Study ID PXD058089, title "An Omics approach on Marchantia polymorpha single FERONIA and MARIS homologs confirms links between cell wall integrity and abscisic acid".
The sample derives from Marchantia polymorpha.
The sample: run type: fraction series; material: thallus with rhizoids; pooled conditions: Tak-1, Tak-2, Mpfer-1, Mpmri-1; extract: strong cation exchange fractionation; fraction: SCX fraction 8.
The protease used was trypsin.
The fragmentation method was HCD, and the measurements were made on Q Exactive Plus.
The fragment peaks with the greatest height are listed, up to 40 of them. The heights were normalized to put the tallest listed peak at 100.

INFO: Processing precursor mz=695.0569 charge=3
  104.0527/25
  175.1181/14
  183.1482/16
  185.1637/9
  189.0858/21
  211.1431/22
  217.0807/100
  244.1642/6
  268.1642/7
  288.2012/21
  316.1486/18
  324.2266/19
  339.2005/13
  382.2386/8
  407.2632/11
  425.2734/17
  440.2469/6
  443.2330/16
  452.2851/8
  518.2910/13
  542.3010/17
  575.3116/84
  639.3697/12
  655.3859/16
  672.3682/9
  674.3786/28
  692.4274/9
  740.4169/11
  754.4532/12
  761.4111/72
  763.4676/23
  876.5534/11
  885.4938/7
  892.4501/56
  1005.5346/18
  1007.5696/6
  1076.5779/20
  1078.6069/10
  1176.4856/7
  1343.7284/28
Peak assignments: 175.1181 y1 +R; 288.2012 y2 +I; 518.2910 y4 +TE; 575.3116 y5 +G; 674.3786 y6 +V; 761.4111 y7 +S; 892.4501 y8 +M; 1005.5346 y9 +I; 1076.5779 y10 +A; 1343.7284 y13 +PGI; 672.3682 y13²⁺; 217.0807 b2 +SE; 316.1486 b3 +V; 639.3697 b6 +PLL; 740.4169 b7 +T; 1007.5696 b10 +PGI; 1078.6069 b11 +A; 189.0858 a2; 183.1482 int PL-CO; 211.1431 int PL; 268.1642 int PGI; 324.2266 int PLL; 339.2005 int PGIA; 425.2734 int PLLT; 452.2851 int PGIAI; 104.0527 immonium M
Candidate sequences:
1) SEVPLLTPGIAIMSVGTEIR [almost certain]
Modifications: none
Molecular formula: C92H159N23O29S
Calculated mass: 2082.1395 Da
Explained intensity: 81%
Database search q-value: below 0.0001
Order taken from the database: S1-E2, P4-L6, P8-I10, T17-E18
Looks chimeric with: AGELSAAELENLMVIVGNPR (3+), giving 443.2330 y4; 542.3010 y5; 655.3859 y6; 754.4532 y7; 885.4938 y8